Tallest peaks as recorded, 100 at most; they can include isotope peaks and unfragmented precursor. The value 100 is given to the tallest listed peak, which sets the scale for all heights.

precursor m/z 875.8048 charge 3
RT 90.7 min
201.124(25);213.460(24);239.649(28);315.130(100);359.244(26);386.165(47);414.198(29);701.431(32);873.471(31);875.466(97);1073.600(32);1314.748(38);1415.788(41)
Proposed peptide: AGADAVLAASVFHTGALTVGDVKDALR
Conf.: strong
Could also be: none in contention
Mods: none
Formula: C115H189N33O37
Precursor error: +0.1 ppm
Explained intensity: 68%
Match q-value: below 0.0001
Assignments: int(TV) at 201.12 | b4 at 315.13 | y3 at 359.24 | b5 at 386.17 | y6 at 701.43 | y8 at 873.47 | y10 at 1073.60 | y13 at 1314.75 | y14 at 1415.79

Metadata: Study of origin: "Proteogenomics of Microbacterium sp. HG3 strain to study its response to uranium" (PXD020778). The sample comes from Microbacterium sp. Sample details: strain: HG3. The peptides result from digestion with trypsin. Source instrument: Q Exactive HF.